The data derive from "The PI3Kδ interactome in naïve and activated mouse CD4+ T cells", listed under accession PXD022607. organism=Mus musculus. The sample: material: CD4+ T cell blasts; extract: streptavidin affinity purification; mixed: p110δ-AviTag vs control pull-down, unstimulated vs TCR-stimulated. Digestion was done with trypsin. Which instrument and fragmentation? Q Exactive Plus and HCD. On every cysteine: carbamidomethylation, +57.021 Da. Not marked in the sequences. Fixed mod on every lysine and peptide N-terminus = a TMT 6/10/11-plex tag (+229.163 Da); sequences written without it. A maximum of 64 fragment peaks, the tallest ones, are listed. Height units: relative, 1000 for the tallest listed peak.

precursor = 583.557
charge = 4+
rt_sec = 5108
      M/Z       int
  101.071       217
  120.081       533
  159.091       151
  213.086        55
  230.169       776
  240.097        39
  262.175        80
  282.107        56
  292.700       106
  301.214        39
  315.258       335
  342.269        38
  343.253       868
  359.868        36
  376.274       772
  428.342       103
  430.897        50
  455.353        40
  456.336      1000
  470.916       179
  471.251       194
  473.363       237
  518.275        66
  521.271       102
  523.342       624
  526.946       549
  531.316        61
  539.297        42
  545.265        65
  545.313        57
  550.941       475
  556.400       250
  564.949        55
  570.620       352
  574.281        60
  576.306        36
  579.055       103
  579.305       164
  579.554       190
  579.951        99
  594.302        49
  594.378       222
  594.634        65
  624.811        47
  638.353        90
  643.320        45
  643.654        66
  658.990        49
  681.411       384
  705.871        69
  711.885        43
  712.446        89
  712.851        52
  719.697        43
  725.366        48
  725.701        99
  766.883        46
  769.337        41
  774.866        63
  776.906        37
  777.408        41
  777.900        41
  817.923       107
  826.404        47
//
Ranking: {"IIQQAGQVWFPDSAFK with a calcium ion in place of two protons (+37.947 Da) (unlocalised)": "90%"}
Source protein: Acetyl-CoA carboxylase 1 (Acaca, Q5SWU9)
Location: 2009-2024
Species: Mus musculus
Precursor neutral mass: 2330.199 Da
Peak identities:
- immonium Q, 101.071
- immonium F, 120.081
- immonium W, 159.091
- cleaved tag, 230.169
- y2++, 262.175
- a1, 315.258
- b1, 343.253
- y1, 376.274
- a2, 428.342
- b2, 456.336
- y2, 523.342
- a3, 556.400
- parent-H2O++++, 579.055
- parent-NH3++++, 579.305
- parent-NH3++++ 13C, 579.554
- y3, 594.378
- y4, 681.411
- b4, 712.446
- y11++, 774.866